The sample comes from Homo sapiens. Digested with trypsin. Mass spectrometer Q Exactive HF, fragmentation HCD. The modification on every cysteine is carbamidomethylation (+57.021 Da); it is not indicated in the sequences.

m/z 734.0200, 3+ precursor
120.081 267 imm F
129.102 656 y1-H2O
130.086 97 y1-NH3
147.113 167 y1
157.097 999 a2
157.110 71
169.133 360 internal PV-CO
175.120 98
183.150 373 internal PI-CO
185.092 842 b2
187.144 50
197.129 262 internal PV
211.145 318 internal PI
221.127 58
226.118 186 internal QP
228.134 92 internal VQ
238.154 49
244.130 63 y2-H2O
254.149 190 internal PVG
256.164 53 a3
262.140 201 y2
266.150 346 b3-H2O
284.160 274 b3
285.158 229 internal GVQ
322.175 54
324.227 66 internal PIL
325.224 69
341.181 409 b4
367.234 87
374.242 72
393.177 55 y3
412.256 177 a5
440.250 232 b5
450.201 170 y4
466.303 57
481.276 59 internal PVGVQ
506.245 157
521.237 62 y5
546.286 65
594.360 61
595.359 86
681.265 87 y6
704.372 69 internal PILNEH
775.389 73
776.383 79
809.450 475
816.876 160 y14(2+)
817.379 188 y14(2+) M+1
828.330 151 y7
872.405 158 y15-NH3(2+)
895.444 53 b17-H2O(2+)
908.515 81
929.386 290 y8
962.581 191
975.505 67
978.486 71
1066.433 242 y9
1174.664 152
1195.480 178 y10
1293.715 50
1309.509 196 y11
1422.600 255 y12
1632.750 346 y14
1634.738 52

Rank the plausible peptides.
SPVGVQPILNEHTFCAGMS[Formyl]K, probability 90%

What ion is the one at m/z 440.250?
Ion b5 is the peak at m/z 440.250: the first 5 residues (SPVGV), charge 1+.

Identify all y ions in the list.
y1, y2, y3, y4, y5, y6, y7, y8, y9, y10, y11, y12 and y14.